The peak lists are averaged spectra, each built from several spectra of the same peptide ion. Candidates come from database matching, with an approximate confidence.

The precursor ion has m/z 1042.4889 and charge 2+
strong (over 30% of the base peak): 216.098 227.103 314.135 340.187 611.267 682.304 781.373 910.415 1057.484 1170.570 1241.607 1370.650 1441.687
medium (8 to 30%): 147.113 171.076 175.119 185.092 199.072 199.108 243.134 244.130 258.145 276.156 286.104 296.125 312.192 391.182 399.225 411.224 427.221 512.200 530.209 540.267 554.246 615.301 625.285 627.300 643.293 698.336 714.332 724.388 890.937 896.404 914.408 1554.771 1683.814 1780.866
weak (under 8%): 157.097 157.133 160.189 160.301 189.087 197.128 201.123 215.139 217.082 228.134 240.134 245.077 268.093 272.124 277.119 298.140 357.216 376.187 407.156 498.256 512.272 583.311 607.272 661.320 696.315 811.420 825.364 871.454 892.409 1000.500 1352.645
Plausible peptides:
  N[Deamidated]TSPEIAEAIFEVAGYDEK, 0.99
Chemical formula: C92H138N20O35 | Theoretical neutral mass: 2082.9633 Da | Intensity explained: 86% | Bond coverage: 17 of 18 | Source protein: Uncharacterized protein YccJ (yccJ, P0AB14) | Order not fixed by the main ion series: N1-T2
Peak labels: {"y1": 147.113, "internal SP-CO": 157.097, "internal SP": 185.092, "a2": 189.087, "b2-H2O": 199.072, "internal PE-CO": 199.108, "internal EI-CO": 215.139, "b2": 217.082, "internal PE": 227.103, "internal VAG": 228.134, "internal EI": 243.134, "internal DE": 245.077, "y2-H2O": 258.145, "internal AEA": 272.124, "y2": 276.156, "internal FE": 277.119, "b3-H2O": 286.104, "internal SPE-H2O": 296.125, "internal SPE": 314.135, "internal PEI": 340.187, "internal FEV": 376.187, "y3": 391.182, "internal AGYD": 407.156, "internal PEIA": 411.224, "internal SPEI": 427.221, "b5-H2O": 512.200, "b5": 530.209, "internal PEIAE": 540.267, "y4": 554.246, "y5": 611.267, "a6": 615.301, "b6-H2O": 625.285, "b6": 643.293, "y6": 682.304, "b7-H2O": 696.315, "b7": 714.332, "y7": 781.373, "b8-H2O": 825.364, "y16²⁺": 890.937, "y8-H2O": 892.409, "b9-H2O": 896.404, "y8": 910.415, "b9": 914.408, "y9": 1057.484, "y10": 1170.570, "y11": 1241.607, "y12-H2O": 1352.645, "y12": 1370.650, "y13": 1441.687, "y14": 1554.771, "y15": 1683.814, "y16": 1780.866}

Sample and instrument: The biological source of the sample is Escherichia coli. Fragmented using HCD.